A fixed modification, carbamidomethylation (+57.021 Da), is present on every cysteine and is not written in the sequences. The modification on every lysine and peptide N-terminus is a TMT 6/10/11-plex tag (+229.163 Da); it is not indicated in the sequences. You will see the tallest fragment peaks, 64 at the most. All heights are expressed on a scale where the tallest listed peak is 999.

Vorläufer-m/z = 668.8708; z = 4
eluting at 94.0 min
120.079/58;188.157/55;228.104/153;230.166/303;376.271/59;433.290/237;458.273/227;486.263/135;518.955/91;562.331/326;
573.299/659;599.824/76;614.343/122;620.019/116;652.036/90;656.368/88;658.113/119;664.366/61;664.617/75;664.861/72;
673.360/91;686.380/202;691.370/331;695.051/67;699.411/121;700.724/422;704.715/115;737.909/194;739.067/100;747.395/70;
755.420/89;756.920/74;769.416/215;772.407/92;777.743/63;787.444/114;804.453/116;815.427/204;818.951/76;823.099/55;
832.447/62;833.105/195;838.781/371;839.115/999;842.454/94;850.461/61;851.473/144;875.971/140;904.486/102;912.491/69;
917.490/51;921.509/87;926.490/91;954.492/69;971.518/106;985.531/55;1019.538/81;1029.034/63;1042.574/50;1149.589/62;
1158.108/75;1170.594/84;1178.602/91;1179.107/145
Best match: IDDLERQVLSRVNTLEEGK 0.99
PTMs: only the fixed ones; Calculated mass: 2671.4910 Da; Precursor error: -13.8 ppm; Matched intensity: 57%; Bond coverage: 15 of 18; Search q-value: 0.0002; Protein: Neuronal pentraxin-1 (Nptx1, Q62443); Residues: 170-188; Organism: Mus musculus; Residues the ladder does not order: I1-D2, S10-R11, N13-T14
What each peak is: 230.17 whole tag; 376.27 y1; 433.29 y2; 458.27 b2; 486.26 b6++; 518.96 b11+++; 562.33 y3; 573.30 b3; 599.82 b8++; 620.02 y14+++; 656.37 b9++; 664.37 parent-H2O++++; 664.62 parent-NH3++++; 673.36 y4-H2O; 686.38 b4; 691.37 y4; 700.72 y16+++; 737.91 y11++; 739.07 y17+++; 747.40 b17+++; 769.42 b11-NH3++; 787.44 y12++; 804.45 y5; 815.43 b5; 818.95 b12-NH3++; 851.47 y13++; 875.97 b13-NH3++; 926.49 b14-NH3++; 954.49 b6-NH3; 971.52 b6; 985.53 y15-NH3++; 1019.54 y7

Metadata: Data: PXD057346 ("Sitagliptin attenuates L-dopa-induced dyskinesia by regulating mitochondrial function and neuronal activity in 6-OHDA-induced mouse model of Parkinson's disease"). The sample was taken from Mus musculus. Digest: trypsin. The instrument in this experiment was Orbitrap Exploris 240; ions were fragmented by HCD.